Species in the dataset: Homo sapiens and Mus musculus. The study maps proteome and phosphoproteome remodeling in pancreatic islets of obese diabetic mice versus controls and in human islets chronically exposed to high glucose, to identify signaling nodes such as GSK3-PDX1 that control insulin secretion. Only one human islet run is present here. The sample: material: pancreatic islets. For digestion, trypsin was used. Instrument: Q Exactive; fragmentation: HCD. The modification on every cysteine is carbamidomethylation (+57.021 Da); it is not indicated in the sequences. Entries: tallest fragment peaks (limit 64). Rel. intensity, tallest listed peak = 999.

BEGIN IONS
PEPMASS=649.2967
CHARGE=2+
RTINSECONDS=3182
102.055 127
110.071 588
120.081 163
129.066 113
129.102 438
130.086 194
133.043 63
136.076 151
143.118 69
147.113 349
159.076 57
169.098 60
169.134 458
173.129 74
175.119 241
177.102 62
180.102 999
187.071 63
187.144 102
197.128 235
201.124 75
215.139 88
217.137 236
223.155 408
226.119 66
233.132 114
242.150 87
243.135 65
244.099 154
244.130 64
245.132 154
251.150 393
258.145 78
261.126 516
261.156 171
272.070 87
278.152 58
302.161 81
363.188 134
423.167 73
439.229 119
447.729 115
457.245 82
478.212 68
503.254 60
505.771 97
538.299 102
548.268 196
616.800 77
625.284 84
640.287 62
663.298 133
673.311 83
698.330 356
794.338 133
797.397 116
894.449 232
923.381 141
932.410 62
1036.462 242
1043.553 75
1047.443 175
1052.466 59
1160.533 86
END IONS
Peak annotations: 102.055 [imm(E)], 110.071 [imm(H)], 120.081 [imm(F)], 129.102 [y1-H2O], 130.086 [y1-NH3], 133.043 [imm(C(cam))], 136.076 [imm(Y)], 147.113 [y1], 223.155 [a2], 251.150 [b2], 258.145 [y2-H2O], 363.188 [y3], 423.167 [internal-CYV], 478.212 [y4], 625.284 [y5], 640.287 [precursor-H2O²⁺], 673.311 [b5], 1047.443 [y8], 1160.533 [y9]
Call: HLCYVFDSEK (0.95)
Intensity explained: 35%
Residues the ladder does not order: C3-V5, S8-E9
Another precursor seems to contribute: LM(+15.99)IEMDGTENK (2+), giving 261.126 [b2], 261.156 [y2], 503.254 [b4], 548.268 [y5], 663.298 [y6], 794.338 [y7], 923.381 [y8], 1036.462 [y9]